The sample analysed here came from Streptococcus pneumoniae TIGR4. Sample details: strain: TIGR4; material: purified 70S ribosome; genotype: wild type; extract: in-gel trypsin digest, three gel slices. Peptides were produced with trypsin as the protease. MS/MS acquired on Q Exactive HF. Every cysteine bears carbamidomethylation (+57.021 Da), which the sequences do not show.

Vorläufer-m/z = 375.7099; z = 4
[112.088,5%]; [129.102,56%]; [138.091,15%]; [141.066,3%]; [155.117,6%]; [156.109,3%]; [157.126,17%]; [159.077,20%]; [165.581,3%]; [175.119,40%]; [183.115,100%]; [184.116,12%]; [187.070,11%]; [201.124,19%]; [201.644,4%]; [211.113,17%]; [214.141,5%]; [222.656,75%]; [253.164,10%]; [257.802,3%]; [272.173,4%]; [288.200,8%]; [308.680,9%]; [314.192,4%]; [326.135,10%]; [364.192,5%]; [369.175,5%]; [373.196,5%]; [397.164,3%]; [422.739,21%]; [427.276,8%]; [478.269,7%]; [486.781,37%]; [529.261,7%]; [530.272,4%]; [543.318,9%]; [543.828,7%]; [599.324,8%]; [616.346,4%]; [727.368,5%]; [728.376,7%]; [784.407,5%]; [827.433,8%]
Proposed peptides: {"EVDAIKVEGDLRR": 0.99}
Modifications: none | Chemical formula: C63H110N20O22 | Monoisotopic mass: 1498.8104 Da | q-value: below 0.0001 | Source protein: Small ribosomal subunit protein uS13 (rpsM, P66392) | Species: Streptococcus pneumoniae | Observed mass: 1498.810 Da | Order taken from the database: E1-A4, G9-D10, L11-R12
Interpreted peaks:
112.09,R-NH3 immonium
159.08,internal-DA-CO
175.12,y1
187.07,internal-DA
201.12,a2
214.14,y3-NH3++
222.66,y3++
308.68,y5++
314.19,y2-NH3
326.14,b3-H2O
364.19,y6-H2O++
373.20,y6++
397.16,b4-H2O
422.74,y7++
427.28,y3-NH3
478.27,y8-NH3++
486.78,y8++
543.32,y9++
599.32,y5-NH3
616.35,y5
728.38,y6-NH3
827.43,y7-NH3